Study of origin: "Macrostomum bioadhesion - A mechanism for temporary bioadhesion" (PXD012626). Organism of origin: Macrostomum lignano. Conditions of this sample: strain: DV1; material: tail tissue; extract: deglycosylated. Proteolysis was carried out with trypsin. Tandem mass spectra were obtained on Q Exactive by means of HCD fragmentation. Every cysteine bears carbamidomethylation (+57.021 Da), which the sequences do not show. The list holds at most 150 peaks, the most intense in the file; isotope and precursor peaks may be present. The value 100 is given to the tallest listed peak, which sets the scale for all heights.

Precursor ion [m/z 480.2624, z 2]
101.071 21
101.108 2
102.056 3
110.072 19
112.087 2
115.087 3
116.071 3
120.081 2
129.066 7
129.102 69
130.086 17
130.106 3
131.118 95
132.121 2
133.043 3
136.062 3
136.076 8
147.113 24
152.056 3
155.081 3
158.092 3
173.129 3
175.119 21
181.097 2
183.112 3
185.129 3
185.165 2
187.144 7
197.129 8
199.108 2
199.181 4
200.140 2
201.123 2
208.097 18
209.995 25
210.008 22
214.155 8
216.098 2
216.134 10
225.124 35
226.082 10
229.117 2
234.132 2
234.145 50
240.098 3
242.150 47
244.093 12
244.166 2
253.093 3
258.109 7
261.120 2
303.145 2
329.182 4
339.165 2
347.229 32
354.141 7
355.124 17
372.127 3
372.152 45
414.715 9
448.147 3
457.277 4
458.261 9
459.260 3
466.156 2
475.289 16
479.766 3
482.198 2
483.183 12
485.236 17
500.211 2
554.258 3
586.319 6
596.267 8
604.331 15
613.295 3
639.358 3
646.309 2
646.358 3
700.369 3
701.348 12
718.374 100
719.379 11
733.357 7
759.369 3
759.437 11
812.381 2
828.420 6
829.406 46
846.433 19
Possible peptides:
  LQNEQLSK, 0.99
Modified residues: none
Molecular formula: C40H70N12O15
Bonds covered: 7 of 7
Fragment assignments: 147.113 (y1) | 234.145 (y2) | 347.229 (y3) | 475.289 (y4) | 604.331 (y5) | 718.374 (y6) | 846.433 (y7) | 242.150 (b2) | 485.236 (b4) | 613.295 (b5) | 129.102 (y1-H2O) | 130.086 (y1-NH3) | 216.134 (y2-H2O) | 457.277 (y4-H2O) | 458.261 (y4-NH3) | 586.319 (y5-H2O) | 700.369 (y6-H2O) | 701.348 (y6-NH3) | 828.420 (y7-H2O) | 829.406 (y7-NH3) | 414.715 (y7-H2O++) | 225.124 (b2-NH3) | 339.165 (b3-NH3) | 596.267 (b5-NH3) | 214.155 (a2) | 173.129 (internal-LS-CO) | 183.112 (internal-LS-H2O) | 201.123 (internal-LS) | 216.098 (internal-NE-CO) | 226.082 (internal-NE-H2O) | 240.098 (internal-EQ-H2O) | 244.093 (internal-NE) | 258.109 (internal-EQ) | 329.182 (internal-QLS) | 354.141 (internal-QNE-H2O) | 372.152 (internal-QNE) | 500.211 (internal-QNEQ) | 101.071 (imm Q) | 101.108 (imm K) | 102.056 (imm E) | 130.106 (y1-H2O 13C) | 459.260 (y4-NH3 13C) | 719.379 (y6 13C)